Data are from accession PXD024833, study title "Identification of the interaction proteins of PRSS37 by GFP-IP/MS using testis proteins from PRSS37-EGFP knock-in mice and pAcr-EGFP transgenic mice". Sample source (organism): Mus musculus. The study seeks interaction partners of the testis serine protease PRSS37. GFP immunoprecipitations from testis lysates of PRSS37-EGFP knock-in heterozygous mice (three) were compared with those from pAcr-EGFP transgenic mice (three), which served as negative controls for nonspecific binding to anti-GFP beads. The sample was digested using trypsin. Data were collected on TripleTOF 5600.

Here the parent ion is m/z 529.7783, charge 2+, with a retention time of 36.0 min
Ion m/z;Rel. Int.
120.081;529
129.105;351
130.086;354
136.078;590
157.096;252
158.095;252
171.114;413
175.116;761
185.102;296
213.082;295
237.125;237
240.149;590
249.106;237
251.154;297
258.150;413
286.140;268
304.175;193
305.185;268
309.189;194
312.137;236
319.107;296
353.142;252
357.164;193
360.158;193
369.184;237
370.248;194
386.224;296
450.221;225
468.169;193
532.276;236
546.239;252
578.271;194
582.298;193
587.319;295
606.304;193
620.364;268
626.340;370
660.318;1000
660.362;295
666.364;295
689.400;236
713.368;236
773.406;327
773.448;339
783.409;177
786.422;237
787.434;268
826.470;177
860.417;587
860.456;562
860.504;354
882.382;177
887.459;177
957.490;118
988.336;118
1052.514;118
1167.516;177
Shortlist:
* TPSLGALEDR, probability 99%
Modified residues: none
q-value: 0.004
From protein: Coiled-coil domain-containing protein 158 (Ccdc158, Q8CDI6)
Position in protein: 927-936
Precursor neutral mass: 1057.542 Da
Fragment annotation:
158.095 y1-17
171.114 a2
175.116 y1
258.150 a3
286.140 b3
532.276 y4
660.318 y6
773.406 y7
860.456 y8
957.490 y9